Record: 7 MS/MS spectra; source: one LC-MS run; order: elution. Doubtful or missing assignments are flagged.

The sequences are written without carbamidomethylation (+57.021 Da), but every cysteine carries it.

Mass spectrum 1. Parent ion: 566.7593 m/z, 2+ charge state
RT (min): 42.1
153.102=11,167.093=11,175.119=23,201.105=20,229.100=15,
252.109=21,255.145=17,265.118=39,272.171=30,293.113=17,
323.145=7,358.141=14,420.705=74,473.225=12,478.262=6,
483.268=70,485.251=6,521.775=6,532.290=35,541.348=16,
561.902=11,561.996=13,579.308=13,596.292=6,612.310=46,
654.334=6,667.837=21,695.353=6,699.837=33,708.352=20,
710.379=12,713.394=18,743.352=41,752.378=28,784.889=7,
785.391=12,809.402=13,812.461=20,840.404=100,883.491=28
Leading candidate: YQ[+0.9840]PMEPNPR
Confidence in the match: 99%
Source protein: Myeloperoxidase (MPO, P05164) | Residues: 516-524 | Protein's organism: Homo sapiens | Measured neutral mass: 1131.504 Da
What each peak is: 175.119 -> y1+, 272.171 -> y2+, 483.268 -> y4+, 612.310 -> y5+, 743.352 -> y6+, 840.404 -> y7+, 420.705 -> y7++, 293.113 -> b2+, 255.145 -> y2-NH3+, 265.118 -> a2+, 201.105 -> int(PM-CO), 229.100 -> int(PM), 358.141 -> int(Q[+0.9840]PM)

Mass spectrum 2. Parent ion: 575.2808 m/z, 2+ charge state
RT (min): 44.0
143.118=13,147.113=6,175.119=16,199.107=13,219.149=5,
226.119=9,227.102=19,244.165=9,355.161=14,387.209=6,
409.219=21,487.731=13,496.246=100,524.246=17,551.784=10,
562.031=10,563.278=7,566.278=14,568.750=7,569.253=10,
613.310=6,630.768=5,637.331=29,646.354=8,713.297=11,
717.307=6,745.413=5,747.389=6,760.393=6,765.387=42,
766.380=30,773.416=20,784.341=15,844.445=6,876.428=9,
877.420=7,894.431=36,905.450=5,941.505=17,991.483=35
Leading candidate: GTPQ[+0.9840]QIDYAR
Confidence in the match: 80%
Other candidates: GTPQQ[+0.9840]IDYAR, probability 15%
Too few site-determining ions to place the modification firmly.
Source protein: Far upstream element-binding protein 1 (FUBP1, Q96AE4) | Residues: 431-440 | Protein's organism: Homo sapiens | Measured neutral mass: 1148.547 Da
What each peak is for the leading candidate: 175.119 -> y1+, 409.219 -> y3+, 524.246 -> y4+, 637.331 -> y5+, 765.387 -> y6+, 894.431 -> y7+, 991.483 -> y8+, 496.246 -> y8++, 876.428 -> y7-H2O+, 487.731 -> y8-NH3++, 566.278 -> prec-H2O++, 199.107 -> int(TP), 227.102 -> int(PQ[+0.9840]), 355.161 -> int(PQ[+0.9840]Q)

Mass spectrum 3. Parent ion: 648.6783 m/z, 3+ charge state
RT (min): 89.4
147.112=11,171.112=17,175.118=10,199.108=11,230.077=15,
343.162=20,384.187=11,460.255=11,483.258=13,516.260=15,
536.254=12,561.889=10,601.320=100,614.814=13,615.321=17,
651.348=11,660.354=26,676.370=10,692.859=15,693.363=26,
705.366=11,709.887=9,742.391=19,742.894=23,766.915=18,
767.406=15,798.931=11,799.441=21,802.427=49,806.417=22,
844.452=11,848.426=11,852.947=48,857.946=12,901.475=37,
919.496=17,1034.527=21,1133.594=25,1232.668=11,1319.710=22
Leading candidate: [+43.0058]-VPTANVSVVDLTCRLEK
Confidence in the match: 99%
Source protein: Glyceraldehyde-3-phosphate dehydrogenase (GAPDH, P04406) | Residues: 235-251 | Protein's organism: Homo sapiens | Measured neutral mass: 1943.013 Da
What each peak is: 147.112 -> y1+, 705.366 -> y5+, 806.417 -> y6+, 919.496 -> y7+, 460.255 -> y7++, 1034.527 -> y8+, 1133.594 -> y9+, 1232.668 -> y10+, 1319.710 -> y11+, 660.354 -> y11++, 709.887 -> y12++, 766.915 -> y13++, 802.427 -> y14++, 852.947 -> y15++, 901.475 -> y16++, 601.320 -> y16+++, 651.348 -> y11-H2O++, 171.112 -> int(PT-CO), 199.108 -> int(PT), 384.187 -> int(PTAN), 483.258 -> int(PTANV)

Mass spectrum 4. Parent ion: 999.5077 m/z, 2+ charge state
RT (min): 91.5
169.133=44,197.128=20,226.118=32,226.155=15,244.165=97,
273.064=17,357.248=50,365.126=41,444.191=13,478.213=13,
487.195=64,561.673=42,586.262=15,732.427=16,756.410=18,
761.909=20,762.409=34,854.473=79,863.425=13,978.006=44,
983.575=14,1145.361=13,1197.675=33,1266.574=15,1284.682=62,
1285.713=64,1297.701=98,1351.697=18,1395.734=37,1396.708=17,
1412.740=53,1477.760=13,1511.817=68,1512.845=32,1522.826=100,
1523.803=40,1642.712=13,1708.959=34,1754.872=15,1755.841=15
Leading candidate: [+43.0058]-SCPVVQSSQHLFLDLPK
Confidence in the match: 99%
Source protein: Methionine--tRNA ligase, cytoplasmic (MARS1, P56192) | Residues: 440-456 | Protein's organism: Homo sapiens | Measured neutral mass: 1997.001 Da
What each peak is: 244.165 -> y2+, 357.248 -> y3+, 732.427 -> y6+, 1197.675 -> y10+, 1284.682 -> y11+, 1412.740 -> y12+, 1511.817 -> y13+, 756.410 -> y13++, 854.473 -> y15++, 487.195 -> b4+, 586.262 -> b5+, 1266.574 -> b11+, 1754.872 -> b15+, 226.155 -> y2-H2O+, 1395.734 -> y12-NH3+, 273.064 -> b2-H2O+, 169.133 -> int(PV-CO), 197.128 -> int(PV)

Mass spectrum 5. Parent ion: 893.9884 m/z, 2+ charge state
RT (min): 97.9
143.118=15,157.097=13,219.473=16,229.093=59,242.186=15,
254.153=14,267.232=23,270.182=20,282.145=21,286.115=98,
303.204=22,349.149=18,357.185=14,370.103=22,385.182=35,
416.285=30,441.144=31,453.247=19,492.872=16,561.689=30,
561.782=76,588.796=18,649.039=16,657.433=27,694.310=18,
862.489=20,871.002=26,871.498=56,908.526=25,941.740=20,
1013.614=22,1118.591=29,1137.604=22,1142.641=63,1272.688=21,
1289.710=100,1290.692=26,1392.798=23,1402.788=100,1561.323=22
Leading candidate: NNGVLFEN[+0.9840]QLLQIGVK
Confidence in the match: 55%
Other candidates: NNGVLFENQ[+0.9840]LLQIGVK, probability 40%
Too few site-determining ions to place the modification firmly.
Source protein: AP-2 complex subunit alpha-1 (AP2A1, O95782) | Residues: 751-766 | Protein's organism: Homo sapiens | Measured neutral mass: 1785.962 Da
What each peak is for the leading candidate: 303.204 -> y3+, 416.285 -> y4+, 657.433 -> y6+, 1013.614 -> y9+, 1142.641 -> y10+, 1289.710 -> y11+, 1402.788 -> y12+, 229.093 -> b2+, 286.115 -> b3+, 385.182 -> b4+, 1272.688 -> y11-NH3+, 157.097 -> int(GV), 270.182 -> int(GVL)

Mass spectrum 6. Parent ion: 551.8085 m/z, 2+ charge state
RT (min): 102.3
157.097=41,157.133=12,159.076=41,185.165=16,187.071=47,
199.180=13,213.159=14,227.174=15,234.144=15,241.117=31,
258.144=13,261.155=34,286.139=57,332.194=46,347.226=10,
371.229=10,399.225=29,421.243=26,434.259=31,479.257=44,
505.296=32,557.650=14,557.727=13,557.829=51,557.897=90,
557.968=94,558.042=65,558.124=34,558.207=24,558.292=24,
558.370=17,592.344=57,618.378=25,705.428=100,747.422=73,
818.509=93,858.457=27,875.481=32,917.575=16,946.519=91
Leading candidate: [+43.0058]-IAQEIASLSK
Confidence in the match: 99%
Source protein: RalA-binding protein 1 (RALBP1, Q15311) | Residues: 455-464 | Protein's organism: Homo sapiens | Measured neutral mass: 1101.602 Da
What each peak is: 234.144 -> y2+, 347.226 -> y3+, 434.259 -> y4+, 505.296 -> y5+, 618.378 -> y6+, 747.422 -> y7+, 875.481 -> y8+, 946.519 -> y9+, 157.097 -> b1+, 858.457 -> y8-NH3+

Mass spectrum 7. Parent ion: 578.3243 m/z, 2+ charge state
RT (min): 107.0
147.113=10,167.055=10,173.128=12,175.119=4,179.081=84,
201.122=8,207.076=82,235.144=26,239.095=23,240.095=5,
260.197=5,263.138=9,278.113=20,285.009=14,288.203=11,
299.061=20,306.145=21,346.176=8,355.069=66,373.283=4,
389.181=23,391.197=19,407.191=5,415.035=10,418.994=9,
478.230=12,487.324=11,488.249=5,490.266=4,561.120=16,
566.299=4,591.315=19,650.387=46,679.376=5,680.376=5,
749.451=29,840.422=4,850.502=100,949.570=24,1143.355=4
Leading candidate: [+43.0058]-YVTVYNLIK
Confidence in the match: 99%
Source protein: Ubiquitin carboxyl-terminal hydrolase 8 (USP8, P40818) | Residues: 66-74 | Protein's organism: Homo sapiens | Measured neutral mass: 1154.634 Da
What each peak is: 147.113 -> y1+, 260.197 -> y2+, 373.283 -> y3+, 487.324 -> y4+, 650.387 -> y5+, 749.451 -> y6+, 850.502 -> y7+, 949.570 -> y8+, 207.076 -> b1+, 306.145 -> b2+, 407.191 -> b3+, 389.181 -> b3-H2O+, 488.249 -> b4-H2O+, 179.081 -> a1+, 173.128 -> int(VT-CO), 201.122 -> int(VT), 235.144 -> int(VY-CO), 263.138 -> int(VY), 278.113 -> int(YN), 391.197 -> int(YNL), 478.230 -> int(TVYN), 490.266 -> int(VYNL)

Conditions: The biological material was derived from Homo sapiens. Sample details: strain: NB4; material: cells; medium: RPMI-1640; method: label-free nanoLC-MS/MS, Q Exactive, Top10 HCD. Digest: trypsin. Fragmentation was done with HCD.